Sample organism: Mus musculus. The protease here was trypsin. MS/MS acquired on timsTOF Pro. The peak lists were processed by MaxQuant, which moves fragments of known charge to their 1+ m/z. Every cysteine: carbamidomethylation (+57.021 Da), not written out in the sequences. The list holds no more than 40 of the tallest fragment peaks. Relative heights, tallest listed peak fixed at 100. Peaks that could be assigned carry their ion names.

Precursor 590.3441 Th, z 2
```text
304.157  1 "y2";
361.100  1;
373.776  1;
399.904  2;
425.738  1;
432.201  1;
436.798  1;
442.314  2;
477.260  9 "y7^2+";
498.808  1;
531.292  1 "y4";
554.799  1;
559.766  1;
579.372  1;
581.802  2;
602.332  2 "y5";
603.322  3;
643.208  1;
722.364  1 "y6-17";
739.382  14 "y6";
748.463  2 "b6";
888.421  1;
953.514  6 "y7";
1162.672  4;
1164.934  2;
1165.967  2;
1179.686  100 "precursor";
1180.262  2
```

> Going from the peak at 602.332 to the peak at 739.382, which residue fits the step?
The gap comes to 137.050. The residue that fits is histidine (H), residue mass 137.059.

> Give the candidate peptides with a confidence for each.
{"LIK(+86.04)HAVQER": 0.90}

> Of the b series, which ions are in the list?
b6.

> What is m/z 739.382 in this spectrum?
For m/z 739.382, the assignment is y6: the last 6 residues (HAVQER), charge 1+.

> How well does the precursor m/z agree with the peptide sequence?
From the calculated m/z, 590.3459, an error of -3.0 ppm follows.